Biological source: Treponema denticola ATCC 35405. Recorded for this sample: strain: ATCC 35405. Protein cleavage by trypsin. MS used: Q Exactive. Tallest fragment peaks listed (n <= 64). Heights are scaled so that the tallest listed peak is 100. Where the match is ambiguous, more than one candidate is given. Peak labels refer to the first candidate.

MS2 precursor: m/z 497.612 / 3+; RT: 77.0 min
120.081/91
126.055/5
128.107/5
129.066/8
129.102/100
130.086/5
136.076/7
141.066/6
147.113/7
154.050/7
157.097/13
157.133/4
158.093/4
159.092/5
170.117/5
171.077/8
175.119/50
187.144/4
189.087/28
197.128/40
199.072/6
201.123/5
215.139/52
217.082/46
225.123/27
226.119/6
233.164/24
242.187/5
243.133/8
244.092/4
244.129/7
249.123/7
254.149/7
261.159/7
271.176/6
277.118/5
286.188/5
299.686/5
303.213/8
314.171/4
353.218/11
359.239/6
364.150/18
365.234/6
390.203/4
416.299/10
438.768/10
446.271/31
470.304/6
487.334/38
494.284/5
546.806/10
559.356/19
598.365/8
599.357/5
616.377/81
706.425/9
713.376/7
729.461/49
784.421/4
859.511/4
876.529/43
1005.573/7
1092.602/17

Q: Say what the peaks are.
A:
y1	175.119
y2	303.213
y3	416.299
y4	487.334
y5	616.377
y6	729.461
y6(2+)	365.234
y7	876.529
y7(2+)	438.768
y8	1005.573
y9	1092.602
y9(2+)	546.806
b2	243.133
y1-NH3	158.093
y2-NH3	286.188
y4-NH3	470.304
y5-H2O	598.365
y5-H2O(2+)	299.686
y8-H2O(2+)	494.284
b2-H2O	225.123
a2	215.139
int GV-CO	129.102
int GV	157.097
int SE-CO	189.087
int SE-H2O	199.072
int SE	217.082
int GVS-H2O	226.119
int FI-CO	233.164
int LK	242.187
int GVS	244.129
int EF-CO	249.123
int FI	261.159
int EF	277.118
int IEA	314.171
int SEF	364.150
int EFI	390.203
immonium F	120.081

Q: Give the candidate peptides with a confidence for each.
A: ELGVSEFIEALKR
Conf.: near certain

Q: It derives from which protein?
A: Membrane protein, putative (TDE_2704, Q73J72), residues 601 to 613.

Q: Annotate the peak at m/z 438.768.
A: That's y7(2+) at m/z 438.768, in other words the last 7 residues (FIEALKR), charge 2+.

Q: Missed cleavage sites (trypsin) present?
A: No cut occurred after K12, so the count is 1.